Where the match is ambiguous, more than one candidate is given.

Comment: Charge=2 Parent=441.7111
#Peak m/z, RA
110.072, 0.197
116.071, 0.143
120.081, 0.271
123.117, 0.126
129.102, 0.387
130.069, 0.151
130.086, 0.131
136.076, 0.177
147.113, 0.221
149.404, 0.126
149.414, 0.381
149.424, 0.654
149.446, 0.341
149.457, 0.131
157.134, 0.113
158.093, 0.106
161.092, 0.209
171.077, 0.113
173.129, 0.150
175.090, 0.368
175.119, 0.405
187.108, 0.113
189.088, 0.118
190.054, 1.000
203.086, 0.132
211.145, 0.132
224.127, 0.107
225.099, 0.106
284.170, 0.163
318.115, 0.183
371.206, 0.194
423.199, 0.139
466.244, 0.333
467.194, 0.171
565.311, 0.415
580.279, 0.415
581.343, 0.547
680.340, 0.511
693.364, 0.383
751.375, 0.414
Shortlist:
1) MADVSGFR | near certain, 99%
PTMs: none | Chemical formula: C37H59N11O12S | Monoisotopic mass: 881.4065 Da | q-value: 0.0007 | Observed mass: 881.408 Da
Peak assignments:
175.119  y1
466.244  y4
565.311  y5
680.340  y6
751.375  y7
203.086  b2
318.115  b3
158.093  y1-17
175.090  a2
120.081  immonium F

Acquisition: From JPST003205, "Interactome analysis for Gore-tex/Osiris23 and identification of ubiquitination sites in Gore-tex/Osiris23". Species of origin: Drosophila melanogaster. The study asks how the ER protein Gore-tex/Osiris23 (Gox) drives nanopore formation in Drosophila olfactory hair cuticle through ER-phagy and endocytosis. Affinity purification mass spectrometry of tagged Gox expressed in S2 cells was used to find interacting proteins, and a PTM analysis mapped Gox ubiquitination sites. Recorded for this sample: strain: Schneider 2 (S2) cells; material: cultured cells; medium: Sf-900II serum-free medium. enzyme=trypsin.